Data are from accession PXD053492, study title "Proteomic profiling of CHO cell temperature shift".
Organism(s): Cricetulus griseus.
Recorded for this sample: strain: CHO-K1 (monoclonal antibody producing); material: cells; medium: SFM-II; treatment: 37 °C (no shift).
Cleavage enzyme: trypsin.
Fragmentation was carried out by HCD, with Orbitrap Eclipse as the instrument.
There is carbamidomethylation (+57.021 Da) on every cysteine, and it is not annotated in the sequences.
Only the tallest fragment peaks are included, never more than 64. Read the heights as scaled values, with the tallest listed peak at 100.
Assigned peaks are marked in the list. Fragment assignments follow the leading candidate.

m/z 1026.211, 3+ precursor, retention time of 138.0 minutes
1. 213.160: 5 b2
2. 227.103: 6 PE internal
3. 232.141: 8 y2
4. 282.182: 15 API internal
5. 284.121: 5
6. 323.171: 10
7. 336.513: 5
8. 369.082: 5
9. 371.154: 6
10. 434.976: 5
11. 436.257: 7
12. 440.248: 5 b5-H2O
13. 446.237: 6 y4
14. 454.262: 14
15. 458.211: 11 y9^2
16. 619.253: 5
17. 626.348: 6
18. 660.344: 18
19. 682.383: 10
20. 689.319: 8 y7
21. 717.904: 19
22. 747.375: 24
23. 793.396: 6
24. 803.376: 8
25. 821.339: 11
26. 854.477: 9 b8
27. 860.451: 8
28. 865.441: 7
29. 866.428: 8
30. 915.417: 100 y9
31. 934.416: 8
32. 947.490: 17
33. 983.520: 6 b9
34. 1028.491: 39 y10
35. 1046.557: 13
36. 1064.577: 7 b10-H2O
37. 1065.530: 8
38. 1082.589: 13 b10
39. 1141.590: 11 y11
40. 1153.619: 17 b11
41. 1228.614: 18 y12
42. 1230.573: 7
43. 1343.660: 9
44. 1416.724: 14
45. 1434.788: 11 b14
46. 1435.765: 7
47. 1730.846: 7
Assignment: LVTSGPWLEVAPIALSDVSIIPEGADVDGR (0.90)
Modifications: none | Calculated mass: 3075.6128 Da | Bond coverage: 13 of 29 | Order not fixed by the main ion series: L1-V2, T3-L8, P12-A14, L15-V18, P22-E23, G24-D26, V27-D28, G29-R30